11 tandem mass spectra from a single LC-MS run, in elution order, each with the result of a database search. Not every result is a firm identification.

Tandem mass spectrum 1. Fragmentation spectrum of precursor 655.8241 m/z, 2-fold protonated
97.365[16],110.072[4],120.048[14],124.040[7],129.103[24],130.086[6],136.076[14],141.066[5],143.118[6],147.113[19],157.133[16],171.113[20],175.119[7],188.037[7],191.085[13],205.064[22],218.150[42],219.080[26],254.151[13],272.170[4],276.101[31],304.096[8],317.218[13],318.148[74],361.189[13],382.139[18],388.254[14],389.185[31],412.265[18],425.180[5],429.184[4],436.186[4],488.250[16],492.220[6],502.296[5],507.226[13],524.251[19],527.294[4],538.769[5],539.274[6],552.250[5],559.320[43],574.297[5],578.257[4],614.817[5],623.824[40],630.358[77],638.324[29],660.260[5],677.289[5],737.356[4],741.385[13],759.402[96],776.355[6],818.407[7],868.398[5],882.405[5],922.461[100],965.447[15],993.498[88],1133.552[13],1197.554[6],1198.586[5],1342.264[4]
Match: LGM[Oxidation]AYEAGNAVAK (0.99)
Calculated mass: 1309.6336 Da | Precursor mass error: +0.0 ppm | From protein: Aconitase (Pden_4567, A1BAT6)
Annotated peaks:
mz,ion
129.103,y1-H2O
130.086,y1-NH3
136.076,imm. Y
143.118,a2
147.113,y1
171.113,b2
191.085,internal M[Oxidation]A-CO
205.064,internal GM[Oxidation]
218.150,y2
219.080,internal M[Oxidation]A
254.151,b3-CH4SO
276.101,internal GM[Oxidation]A
317.218,y3
318.148,b3
361.189,a4
388.254,y4
389.185,b4
488.250,y10-H2O++
502.296,y5
524.251,a5
552.250,b5
559.320,y6
623.824,precursor-CH4SO++
630.358,y7
741.385,y8-H2O
759.402,y8
922.461,y9
993.498,y10
1133.552,y12-CH4SO
1197.554,y12

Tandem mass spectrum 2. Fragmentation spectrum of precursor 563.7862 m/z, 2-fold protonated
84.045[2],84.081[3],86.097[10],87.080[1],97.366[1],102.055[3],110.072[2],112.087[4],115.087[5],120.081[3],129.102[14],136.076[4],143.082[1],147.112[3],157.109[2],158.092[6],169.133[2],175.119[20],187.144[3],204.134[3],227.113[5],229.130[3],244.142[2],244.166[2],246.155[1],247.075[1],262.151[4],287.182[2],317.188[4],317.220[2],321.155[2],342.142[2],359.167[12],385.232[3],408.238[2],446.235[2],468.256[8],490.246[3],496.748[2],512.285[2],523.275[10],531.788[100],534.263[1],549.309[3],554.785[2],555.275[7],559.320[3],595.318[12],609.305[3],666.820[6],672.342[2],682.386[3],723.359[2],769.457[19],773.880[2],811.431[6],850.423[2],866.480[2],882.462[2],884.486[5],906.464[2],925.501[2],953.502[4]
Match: RLM[Oxidation]DLGSYR (0.90)
Calculated mass: 1125.5601 Da | Precursor mass error: -2.0 ppm | From protein: Small ribosomal subunit protein uS13 (rpsM, A1B050)
Annotated peaks:
mz,ion
86.097,imm. L/I
112.087,imm. R-NH3
136.076,imm. Y
157.109,y1-H2O
158.092,y1-NH3
175.119,y1
321.155,y2-NH3
468.256,b4-CH4SO
531.788,precursor-CH4SO++
554.785,precursor-H2O++
555.275,precursor-NH3++
595.318,y5
906.464,y8-CH4SO
Probably co-isolated: SRDPLIEAAR, charge 2, m/z 564.31; its peaks: b2 244.142, y2 246.155, b3 359.167, y4 446.235, y5 559.320, b6 682.386, y7 769.457, b7 811.431, b8 882.462, y8 884.486, b9 953.502

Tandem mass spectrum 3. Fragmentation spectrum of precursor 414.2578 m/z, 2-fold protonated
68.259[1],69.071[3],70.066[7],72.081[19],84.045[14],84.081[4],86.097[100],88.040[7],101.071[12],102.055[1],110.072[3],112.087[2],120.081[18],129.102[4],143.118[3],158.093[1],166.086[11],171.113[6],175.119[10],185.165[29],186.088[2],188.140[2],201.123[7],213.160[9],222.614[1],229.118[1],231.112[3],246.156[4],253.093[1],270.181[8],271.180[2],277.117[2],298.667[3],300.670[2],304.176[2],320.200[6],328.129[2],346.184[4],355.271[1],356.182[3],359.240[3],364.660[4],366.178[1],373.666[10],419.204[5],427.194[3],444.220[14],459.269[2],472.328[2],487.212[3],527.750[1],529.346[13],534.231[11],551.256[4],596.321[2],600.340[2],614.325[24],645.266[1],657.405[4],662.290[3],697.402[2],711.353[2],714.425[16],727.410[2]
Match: IGQGLLAR (0.99)
Calculated mass: 826.5025 Da | Precursor mass error: -1.7 ppm | From protein: 3-dehydroquinate synthase (aroB, A1B1J4)
Annotated peaks:
mz,ion
84.045,imm. Q-NH3
86.097,imm. L/I
101.071,imm. Q
112.087,imm. R-NH3
143.118,a2
158.093,y1-NH3
171.113,b2
175.119,y1
246.156,y2
359.240,y3
472.328,y4
529.346,y5
657.405,y6
697.402,y7-NH3
714.425,y7
Probably co-isolated: VIGLPGDR, charge 2, m/z 413.74; its peaks: b2 213.160, b3 270.181, y4 444.220, y6 614.325, y7 727.410

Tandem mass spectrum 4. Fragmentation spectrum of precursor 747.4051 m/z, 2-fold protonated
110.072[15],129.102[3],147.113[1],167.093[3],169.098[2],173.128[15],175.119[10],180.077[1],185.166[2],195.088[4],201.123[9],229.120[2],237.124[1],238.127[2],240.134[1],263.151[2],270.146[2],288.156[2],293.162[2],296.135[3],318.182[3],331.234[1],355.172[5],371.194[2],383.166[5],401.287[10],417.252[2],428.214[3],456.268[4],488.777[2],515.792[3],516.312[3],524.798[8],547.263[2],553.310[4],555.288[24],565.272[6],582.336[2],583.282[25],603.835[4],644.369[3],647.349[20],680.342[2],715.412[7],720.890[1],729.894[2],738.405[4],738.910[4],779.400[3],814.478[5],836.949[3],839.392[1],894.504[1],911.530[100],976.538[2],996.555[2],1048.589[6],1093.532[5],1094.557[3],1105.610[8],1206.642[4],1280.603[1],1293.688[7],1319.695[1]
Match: SISTGHPVAQDLLR (0.99)
Calculated mass: 1492.7998 Da | Precursor mass error: -2.8 ppm | From protein: Binding-protein-dependent transport systems inner membrane component (Pden_1249, A1B1G0)
Annotated peaks:
mz,ion
110.072,imm. H
167.093,internal GH-CO
173.128,a2
175.119,y1
195.088,internal GH
201.123,b2
229.120,internal DL
270.146,b3-H2O
288.156,b3
296.135,internal TGH
371.194,b4-H2O
383.166,internal STGH
401.287,y3
428.214,b5-H2O
456.268,y8++
515.792,y9-H2O++
516.312,y4
524.798,y9++
547.263,b11++
553.310,y10++
555.288,a6
565.272,b6-H2O
583.282,b6
603.835,y11++
644.369,y5
647.349,y12++
680.342,b7
715.412,y6
738.405,precursor-H2O++
738.910,precursor-H2O++ iso1
779.400,b8
814.478,y7
894.504,y8-NH3
911.530,y8
1048.589,y9
1093.532,b11
1105.610,y10
1293.688,y12
1319.695,b13

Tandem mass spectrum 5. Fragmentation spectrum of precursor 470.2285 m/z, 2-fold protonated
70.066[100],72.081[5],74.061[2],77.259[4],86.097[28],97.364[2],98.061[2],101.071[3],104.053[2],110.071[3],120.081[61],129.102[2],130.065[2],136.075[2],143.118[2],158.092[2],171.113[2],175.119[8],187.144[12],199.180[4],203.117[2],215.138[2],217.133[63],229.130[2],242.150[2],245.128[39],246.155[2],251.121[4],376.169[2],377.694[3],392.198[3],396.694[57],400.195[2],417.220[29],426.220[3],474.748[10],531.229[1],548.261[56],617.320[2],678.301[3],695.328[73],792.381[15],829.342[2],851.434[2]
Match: FPFMGNAR (0.99)
Calculated mass: 938.4433 Da | Precursor mass error: -0.9 ppm | From protein: Dihydrolipoyl dehydrogenase (Pden_0551, A1AZG9)
Annotated peaks:
mz,ion
70.066,imm. P
104.053,imm. M
120.081,imm. F
158.092,y1-NH3
175.119,y1
217.133,a2
229.130,y2-NH3
245.128,b2
246.155,y2
376.169,internal PFM
392.198,b3
396.694,y7++
400.195,y4-NH3
417.220,y4
531.229,y5-NH3
548.261,y5
678.301,y6-NH3
695.328,y6
792.381,y7

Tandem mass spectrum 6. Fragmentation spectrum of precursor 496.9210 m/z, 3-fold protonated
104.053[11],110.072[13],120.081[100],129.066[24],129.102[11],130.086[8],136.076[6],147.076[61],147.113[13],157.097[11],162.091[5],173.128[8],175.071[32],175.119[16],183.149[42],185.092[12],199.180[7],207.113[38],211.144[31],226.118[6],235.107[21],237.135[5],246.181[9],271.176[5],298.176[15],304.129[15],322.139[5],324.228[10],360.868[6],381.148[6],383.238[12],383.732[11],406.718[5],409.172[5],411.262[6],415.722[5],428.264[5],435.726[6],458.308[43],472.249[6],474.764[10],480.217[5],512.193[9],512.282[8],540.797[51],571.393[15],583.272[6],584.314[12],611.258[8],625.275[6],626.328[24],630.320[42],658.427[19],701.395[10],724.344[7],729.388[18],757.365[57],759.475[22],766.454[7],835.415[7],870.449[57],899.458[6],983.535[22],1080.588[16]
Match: DVDGSLLGLLDDTR (0.35)
Annotated peaks:
mz,ion
175.119,y1
757.365,b8
870.449,b9
983.535,b10

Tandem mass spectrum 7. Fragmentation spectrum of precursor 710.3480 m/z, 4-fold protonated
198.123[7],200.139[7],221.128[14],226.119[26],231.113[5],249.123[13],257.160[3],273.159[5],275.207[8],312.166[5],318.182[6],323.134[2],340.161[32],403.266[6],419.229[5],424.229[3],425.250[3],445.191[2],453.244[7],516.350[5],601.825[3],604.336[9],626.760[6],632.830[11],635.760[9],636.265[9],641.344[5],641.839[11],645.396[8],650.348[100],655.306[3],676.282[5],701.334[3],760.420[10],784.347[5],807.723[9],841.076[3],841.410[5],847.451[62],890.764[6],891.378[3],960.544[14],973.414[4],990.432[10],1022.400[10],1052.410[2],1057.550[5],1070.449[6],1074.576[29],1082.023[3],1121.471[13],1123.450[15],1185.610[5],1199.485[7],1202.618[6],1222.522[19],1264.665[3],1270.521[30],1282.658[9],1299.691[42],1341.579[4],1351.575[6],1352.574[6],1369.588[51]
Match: AVFTMQFDHYEAVPQNISDEIQKK (0.99)
Calculated mass: 2837.3694 Da | Precursor mass error: -2.3 ppm | From protein: Elongation factor G (fusA, A1B023)
Annotated peaks:
mz,ion
198.123,internal PQ-CO
221.128,internal FT-CO
226.119,internal PQ
231.113,internal FT-H2O
249.123,internal FT
257.160,internal QK
275.207,y2
318.182,b3
340.161,internal PQN
403.266,y3
419.229,b4
424.229,y7++
445.191,internal ISDE
453.244,internal PQNI
516.350,y4
601.825,y10++
641.344,y11-H2O++
641.839,y11-NH3++
645.396,y5
650.348,y11++
655.306,internal PQNISD
760.420,y6
841.076,y21+++
841.410,y21+++ iso1
847.451,y7
960.544,y8
1057.550,y9-NH3
1074.576,y9
1185.610,y10-NH3
1282.658,y11-NH3
1299.691,y11
1351.575,b11-H2O
1352.574,b11-H2O iso1
1369.588,b11

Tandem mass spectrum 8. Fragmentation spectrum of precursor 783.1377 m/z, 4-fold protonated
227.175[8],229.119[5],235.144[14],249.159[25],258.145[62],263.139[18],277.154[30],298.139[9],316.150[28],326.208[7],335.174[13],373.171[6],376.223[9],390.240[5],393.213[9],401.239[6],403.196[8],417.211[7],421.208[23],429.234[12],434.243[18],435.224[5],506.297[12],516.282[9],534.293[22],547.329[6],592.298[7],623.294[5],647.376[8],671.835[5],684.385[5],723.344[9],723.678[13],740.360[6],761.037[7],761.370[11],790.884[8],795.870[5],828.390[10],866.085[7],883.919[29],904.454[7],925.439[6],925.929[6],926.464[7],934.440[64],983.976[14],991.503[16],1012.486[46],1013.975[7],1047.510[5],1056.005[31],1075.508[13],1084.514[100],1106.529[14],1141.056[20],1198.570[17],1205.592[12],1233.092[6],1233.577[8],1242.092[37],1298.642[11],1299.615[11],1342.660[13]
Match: SAVYLLSDLGSGVTGETHHVDSGYHIVGMK (0.99)
Calculated mass: 3128.5237 Da | Precursor mass error: -0.6 ppm | From protein: Enoyl-[acyl-carrier-protein] reductase [NADH] (Pden_0857, A1B0C5)
Annotated peaks:
mz,ion
227.175,internal LL
229.119,internal DL
235.144,internal VY-CO
249.159,internal YL-CO
258.145,b3
263.139,internal VY
277.154,internal YL
298.139,internal LSD-H2O
316.150,internal LSD
335.174,y3
373.171,internal SDLG
376.223,internal VYL
390.240,internal YLL
393.213,a4
403.196,b4-H2O
417.211,y4-NH3
421.208,b4
429.234,internal LLSD
434.243,y4
506.297,a5
516.282,b5-H2O
534.293,b5
547.329,y5
623.294,y17+++
647.376,b6
671.835,y12++
684.385,y6
723.344,y21+++
723.678,y21+++ iso1
740.360,y13++
761.037,y22+++
761.370,y22+++ iso1
790.884,y14++
828.390,y24+++
866.085,y25+++
883.919,y16++
925.439,y17-H2O++
925.929,y17-NH3++
934.440,y17++
983.976,y18++
991.503,y9
1012.486,y19++
1056.005,y20++
1075.508,y21-H2O++
1084.514,y21++
1106.529,y10
1141.056,y22++
1198.570,y23++
1205.592,y11
1233.577,y24-NH3++
1242.092,y24++
1342.660,y12

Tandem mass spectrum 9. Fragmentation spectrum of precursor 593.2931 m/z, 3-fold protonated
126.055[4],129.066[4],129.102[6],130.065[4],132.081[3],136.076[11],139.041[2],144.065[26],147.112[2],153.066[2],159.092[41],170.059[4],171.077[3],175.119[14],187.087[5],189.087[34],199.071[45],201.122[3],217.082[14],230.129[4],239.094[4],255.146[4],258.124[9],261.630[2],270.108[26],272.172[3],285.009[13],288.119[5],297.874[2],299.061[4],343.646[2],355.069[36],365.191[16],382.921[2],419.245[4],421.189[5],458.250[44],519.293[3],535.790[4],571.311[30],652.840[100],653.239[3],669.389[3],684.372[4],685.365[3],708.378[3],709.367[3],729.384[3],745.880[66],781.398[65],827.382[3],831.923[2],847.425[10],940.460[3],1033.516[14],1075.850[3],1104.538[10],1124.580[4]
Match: DTAWYAIIDRDWPR (0.99)
Calculated mass: 1776.8584 Da | Precursor mass error: -0.5 ppm | From protein: GCN5-related N-acetyltransferase (Pden_2180, A1B428)
Annotated peaks:
mz,ion
136.076,imm. Y
159.092,imm. W
175.119,y1
189.087,a2
199.071,b2-H2O
217.082,b2
230.129,internal AW-CO
255.146,y2-NH3
258.124,internal AW
270.108,b3-H2O
272.172,y2
288.119,b3
365.191,y5++
421.189,internal AWY
458.250,y3
535.790,y8++
571.311,y9++
652.840,y10++
729.384,y5
745.880,y11++
781.398,y12++
827.382,y6-NH3
831.923,y13++
940.460,y7-NH3
1124.580,y9-NH3

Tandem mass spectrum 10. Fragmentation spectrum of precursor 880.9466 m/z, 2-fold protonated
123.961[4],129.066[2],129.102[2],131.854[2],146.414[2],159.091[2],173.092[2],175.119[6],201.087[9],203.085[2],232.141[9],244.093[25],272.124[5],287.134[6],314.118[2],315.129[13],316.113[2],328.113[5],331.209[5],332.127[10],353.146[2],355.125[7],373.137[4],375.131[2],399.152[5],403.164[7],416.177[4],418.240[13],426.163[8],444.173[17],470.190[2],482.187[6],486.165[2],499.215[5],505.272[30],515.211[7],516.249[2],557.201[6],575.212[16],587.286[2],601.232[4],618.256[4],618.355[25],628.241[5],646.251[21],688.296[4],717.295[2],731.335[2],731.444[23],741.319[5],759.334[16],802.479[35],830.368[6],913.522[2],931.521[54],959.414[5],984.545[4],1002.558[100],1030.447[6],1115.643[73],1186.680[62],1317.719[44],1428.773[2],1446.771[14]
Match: AGDAEMALAEALLSSVGR (0.99)
Calculated mass: 1759.8774 Da | Precursor mass error: +0.7 ppm | From protein: Pyrroline-5-carboxylate reductase (proC, A1B446)
Annotated peaks:
mz,ion
129.066,b2
173.092,internal AE-CO
175.119,y1
201.087,internal AE
203.085,internal MA
232.141,y2
244.093,b3
272.124,internal AEA
287.134,a4
314.118,internal AEM-H2O
315.129,b4
316.113,internal DAE
331.209,y3
332.127,internal AEM
373.137,internal GDAE
403.164,internal AEMA
416.177,a5
418.240,y4
426.163,b5-H2O
444.173,b5
505.272,y5
557.201,b6-H2O
575.212,b6
618.256,a7
618.355,y6
628.241,b7-H2O
646.251,b7
731.335,a8
731.444,y7
741.319,b8-H2O
759.334,b8
802.479,y8
830.368,b9
931.521,y9
959.414,b10
984.545,y10-H2O
1002.558,y10
1030.447,b11
1115.643,y11
1186.680,y12
1317.719,y13
1446.771,y14

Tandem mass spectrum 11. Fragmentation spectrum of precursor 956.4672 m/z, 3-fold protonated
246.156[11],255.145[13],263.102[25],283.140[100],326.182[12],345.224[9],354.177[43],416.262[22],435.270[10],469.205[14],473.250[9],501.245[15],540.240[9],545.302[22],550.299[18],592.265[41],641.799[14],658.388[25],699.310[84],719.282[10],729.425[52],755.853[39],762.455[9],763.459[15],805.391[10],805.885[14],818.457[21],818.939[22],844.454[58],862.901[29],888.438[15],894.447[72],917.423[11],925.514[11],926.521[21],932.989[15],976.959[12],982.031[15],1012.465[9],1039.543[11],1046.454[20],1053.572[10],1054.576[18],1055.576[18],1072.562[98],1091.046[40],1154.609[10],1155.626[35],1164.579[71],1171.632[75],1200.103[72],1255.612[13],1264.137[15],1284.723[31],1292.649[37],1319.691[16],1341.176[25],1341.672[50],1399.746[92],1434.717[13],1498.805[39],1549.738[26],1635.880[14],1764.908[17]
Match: GEPGQAFCDVVEHVDIVDLDALEAVAR (0.90)
From protein: ATP-dependent carboxylate-amine ligase domain protein, ATP-grasp (Pden_3552, A1B7X8)
Annotated peaks:
mz,ion
246.156,y2
283.140,internal PGQ
345.224,y3
354.177,internal PGQA
416.262,y4
469.205,b5
501.245,internal PGQAF
540.240,b6
545.302,y5
658.388,y6
729.425,y7
844.454,y8
894.447,y25+++
982.031,y18++
1012.465,b19++
1039.543,y19++
1072.562,y10
1091.046,y20++
1154.609,y11-NH3
1164.579,y21++
1171.632,y11
1200.103,y22++
1255.612,y23-NH3++
1264.137,y23++
1284.723,y12
1292.649,y24++
1341.176,y25++
1341.672,y25++ iso1
1399.746,y13
1498.805,y14
1635.880,y15
1764.908,y16
Probably co-isolated: FDVDDYTQYLVDFIR, charge 2, m/z 954.95; its peaks: b2 263.102, y3 435.270, y4 550.299, y6 762.455, y7 925.514, y8 1053.572

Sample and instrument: Source species: Paracoccus denitrificans SD1. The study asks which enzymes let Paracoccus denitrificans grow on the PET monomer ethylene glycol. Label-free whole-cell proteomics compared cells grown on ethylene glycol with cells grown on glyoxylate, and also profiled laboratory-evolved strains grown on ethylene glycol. The sample: material: cells. Protein digestion was performed with trypsin. Instrument: Orbitrap Exploris 480 (fragmentation by HCD).